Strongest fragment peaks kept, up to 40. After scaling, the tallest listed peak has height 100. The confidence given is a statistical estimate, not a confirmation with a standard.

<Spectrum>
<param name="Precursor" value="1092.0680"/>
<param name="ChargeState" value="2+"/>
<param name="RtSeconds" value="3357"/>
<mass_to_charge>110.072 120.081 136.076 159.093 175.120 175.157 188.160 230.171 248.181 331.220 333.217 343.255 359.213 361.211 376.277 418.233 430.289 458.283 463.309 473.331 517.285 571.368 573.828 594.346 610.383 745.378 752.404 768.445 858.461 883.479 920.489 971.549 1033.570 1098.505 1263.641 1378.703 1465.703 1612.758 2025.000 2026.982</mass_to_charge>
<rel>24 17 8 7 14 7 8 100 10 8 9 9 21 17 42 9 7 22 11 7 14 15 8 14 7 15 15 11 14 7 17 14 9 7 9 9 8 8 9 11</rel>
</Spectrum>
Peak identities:
| m/z | ion |
|---|---|
| 175.120 | y1 +R |
| 1263.641 | y11 |
| 1465.703 | y13 +SD |
| 1612.758 | y14 +F |
| 359.213 | b1 +(+229.16)-E |
| 458.283 | b2 +V |
| 571.368 | b3 +I |
| 920.489 | b6 +FSD |
| 1033.570 | b7 +I |
| 331.220 | a1 |
| 430.289 | a2 |
| 120.081 | imm. F |
| 159.093 | imm. W |
| 230.171 | whole tag |
ID: (+229.16)-EVIFSDITENSATVSWR
ID confidence: fairly high
Modified residues: a TMT 6/10/11-plex tag on the N-terminus | Elemental formula: C94[13C]4H152N23[15N]O32 | Calculated mass: 2182.1109 Da | Mass error: +4.8 ppm | Explained intensity: 45% | Protein: Tenascin (TNC, P24821) | Taxon: Homo sapiens | Stretches of unproven order: S5-D6, T8-W16

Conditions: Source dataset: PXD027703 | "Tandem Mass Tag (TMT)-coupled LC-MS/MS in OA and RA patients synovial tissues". Sample origin: Homo sapiens. Experimental condition: run type: fraction series; material: synovial tissue; mixed groups: rheumatoid arthritis pools and osteoarthritis pools; extract: high pH reversed-phase peptide fraction. Enzyme: trypsin. Measured on Q Exactive (HCD).